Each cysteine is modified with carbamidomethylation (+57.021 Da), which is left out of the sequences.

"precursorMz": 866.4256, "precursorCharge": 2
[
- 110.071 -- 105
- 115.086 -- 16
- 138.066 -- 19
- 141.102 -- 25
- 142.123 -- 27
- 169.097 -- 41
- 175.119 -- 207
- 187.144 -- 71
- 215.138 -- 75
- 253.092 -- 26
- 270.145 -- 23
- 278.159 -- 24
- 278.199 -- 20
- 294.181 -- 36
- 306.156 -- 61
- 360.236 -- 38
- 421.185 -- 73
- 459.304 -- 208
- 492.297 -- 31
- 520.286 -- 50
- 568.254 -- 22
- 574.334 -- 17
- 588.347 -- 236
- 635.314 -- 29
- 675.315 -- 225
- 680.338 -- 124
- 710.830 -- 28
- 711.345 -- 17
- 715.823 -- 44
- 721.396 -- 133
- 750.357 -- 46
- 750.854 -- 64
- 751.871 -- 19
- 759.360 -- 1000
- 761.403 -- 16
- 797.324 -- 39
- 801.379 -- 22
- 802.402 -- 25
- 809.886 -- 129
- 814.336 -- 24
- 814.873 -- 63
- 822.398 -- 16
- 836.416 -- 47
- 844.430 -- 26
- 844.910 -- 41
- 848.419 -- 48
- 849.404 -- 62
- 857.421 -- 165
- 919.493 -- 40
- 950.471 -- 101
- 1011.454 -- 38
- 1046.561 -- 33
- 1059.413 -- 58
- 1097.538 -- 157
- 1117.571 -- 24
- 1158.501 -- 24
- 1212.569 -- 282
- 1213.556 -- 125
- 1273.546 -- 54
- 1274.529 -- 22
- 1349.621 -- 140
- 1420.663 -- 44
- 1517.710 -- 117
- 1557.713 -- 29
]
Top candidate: ITPAHDFNDFDVGKR - confident, 99%
Modified residues: none
Precursor error: -0.6 ppm
Matched intensity: 76%
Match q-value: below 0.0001
Order not shown by the fragments: G13-K14
Matched peaks:
175.119 → y1
360.236 → y3
459.304 → y4
574.334 → y5
721.396 → y6
836.416 → y7
950.471 → y8
1097.538 → y9
1212.569 → y10
1349.621 → y11
675.315 → y11^2
1420.663 → y12
710.830 → y12^2
1517.710 → y13
759.360 → y13^2
809.886 → y14^2
215.138 → b2
520.286 → b5
635.314 → b6
1011.454 → b9
1273.546 → b11
1557.713 → b14
750.357 → y13-H2O^2
750.854 → y13-NH3^2
801.379 → y14-NH3^2
294.181 → b3-H2O
187.144 → a2
857.421 → precursor-H2O^2
141.102 → internal PA-CO
169.097 → internal PA
253.092 → internal HD
270.145 → internal TPA
306.156 → internal PAH
421.185 → internal PAHD
568.254 → internal PAHDF
110.071 → imm H

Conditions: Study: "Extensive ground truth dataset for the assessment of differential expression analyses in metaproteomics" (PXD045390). Digest: trypsin. The fragmentation method was HCD, and the measurements were made on Orbitrap Exploris 480.